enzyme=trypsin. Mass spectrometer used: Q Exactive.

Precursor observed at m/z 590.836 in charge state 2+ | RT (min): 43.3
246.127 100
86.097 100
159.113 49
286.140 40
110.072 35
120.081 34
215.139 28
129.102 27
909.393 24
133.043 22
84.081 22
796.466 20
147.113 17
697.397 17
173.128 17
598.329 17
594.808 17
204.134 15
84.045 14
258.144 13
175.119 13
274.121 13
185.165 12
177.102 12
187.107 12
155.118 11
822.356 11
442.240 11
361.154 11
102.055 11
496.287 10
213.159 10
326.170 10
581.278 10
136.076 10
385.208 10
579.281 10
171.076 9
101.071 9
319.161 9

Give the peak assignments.
- 147.113: y1 +K
- 442.240: y4 +HSA
- 598.329: y6 +GV
- 697.397: y7 +V
- 796.466: y8 +V
- 286.140: b3 +DGL
- 385.208: b4 +V
- 129.102: y1-H2O
- 258.144: a3
- 84.081: K-NH3 immonium
- 86.097: L/I immonium
- 110.072: H immonium

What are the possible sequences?
* DGLVVVGVHSAK, very high, 99%

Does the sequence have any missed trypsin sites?
No missed cleavages.

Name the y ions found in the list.
y1, y4, y6, y7 and y8.

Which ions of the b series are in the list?
b3 and b4.

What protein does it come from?
NHL repeat-containing protein 2 (A0A8C4DE57), residues 106 to 117; it is shared, with other genes numbering 5.